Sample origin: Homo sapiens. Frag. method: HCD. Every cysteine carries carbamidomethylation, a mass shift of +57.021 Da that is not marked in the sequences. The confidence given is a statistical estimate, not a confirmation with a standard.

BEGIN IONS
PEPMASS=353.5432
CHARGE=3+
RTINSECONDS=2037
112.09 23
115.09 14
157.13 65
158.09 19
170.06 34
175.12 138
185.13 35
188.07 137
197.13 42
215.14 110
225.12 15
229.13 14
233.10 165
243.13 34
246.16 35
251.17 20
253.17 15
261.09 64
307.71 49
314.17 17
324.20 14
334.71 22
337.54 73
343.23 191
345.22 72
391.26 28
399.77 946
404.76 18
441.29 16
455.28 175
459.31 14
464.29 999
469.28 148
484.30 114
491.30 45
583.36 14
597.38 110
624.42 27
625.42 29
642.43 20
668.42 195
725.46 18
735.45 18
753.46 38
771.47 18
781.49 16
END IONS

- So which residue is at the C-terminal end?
  R = arginine.

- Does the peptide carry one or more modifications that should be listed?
  The answer is no.

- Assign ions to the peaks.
  112.09 (imm R-NH3) | 157.13 (int IA-CO) | 158.09 (y1-NH3) | 175.12 (y1) | 185.13 (int IA) | 215.14 (int EI-CO) | 225.12 (int EI-H2O) | 229.13 (y2-NH3) | 233.10 (a2) | 243.13 (int EI) | 246.16 (y2) | 261.09 (b2) | 307.71 (y5²⁺) | 314.17 (int EIA) | 334.71 (y6-NH3²⁺) | 343.23 (y6²⁺) | 345.22 (y3) | 391.26 (y7-NH3²⁺) | 399.77 (y7²⁺) | 455.28 (y8-H2O²⁺) | 464.29 (y8²⁺) | 597.38 (y5-NH3) | 668.42 (y6-NH3)

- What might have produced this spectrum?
  MEIARIVAR [very high, 98%]

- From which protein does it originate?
  Signal transducer and activator of transcription 3 (STAT3, P40763), residues 99 to 107.

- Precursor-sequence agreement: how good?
  With a calculated m/z of 353.5428, the error comes to +1.1 ppm.

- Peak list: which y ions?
  y1, y2, y3, y5, y6, y7 and y8.